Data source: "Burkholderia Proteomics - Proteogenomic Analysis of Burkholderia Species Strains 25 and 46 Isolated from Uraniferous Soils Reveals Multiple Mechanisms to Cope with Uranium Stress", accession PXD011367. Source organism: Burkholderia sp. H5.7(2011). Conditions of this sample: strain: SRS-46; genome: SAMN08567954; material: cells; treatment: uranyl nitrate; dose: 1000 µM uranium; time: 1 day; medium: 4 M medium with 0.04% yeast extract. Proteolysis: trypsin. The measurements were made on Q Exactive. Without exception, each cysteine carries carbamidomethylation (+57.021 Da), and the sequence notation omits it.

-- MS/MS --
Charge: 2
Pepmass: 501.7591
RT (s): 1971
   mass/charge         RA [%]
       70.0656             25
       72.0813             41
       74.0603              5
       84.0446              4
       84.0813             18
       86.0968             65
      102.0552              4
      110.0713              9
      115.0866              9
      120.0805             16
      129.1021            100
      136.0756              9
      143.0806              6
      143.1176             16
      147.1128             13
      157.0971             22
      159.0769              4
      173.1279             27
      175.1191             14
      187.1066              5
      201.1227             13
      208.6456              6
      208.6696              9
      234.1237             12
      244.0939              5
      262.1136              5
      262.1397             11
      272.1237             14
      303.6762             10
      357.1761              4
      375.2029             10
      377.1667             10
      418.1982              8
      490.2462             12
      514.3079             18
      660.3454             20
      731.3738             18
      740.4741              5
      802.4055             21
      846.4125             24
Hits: {"GVDAGLLDDK": "99%"}
Modified residues: none | Elemental formula: C42H71N11O17 | Theoretical neutral mass: 1001.5029 Da | Backbone bonds with an ion: 6 of 9 | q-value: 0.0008 | Measured neutral mass: 1001.504 Da | Order not fixed by the main ion series: G1-V2, A4-L6
Assignments:
72.0813 imm(V)
84.0813 imm(K-NH3)
86.0968 imm(L/I)
129.1021 a2
147.1128 y1
157.0971 b2
244.0939 internal DAG
262.1397 y2
272.1237 b3
357.1761 internal DAGL
377.1667 y3
490.2462 y4
846.4125 y8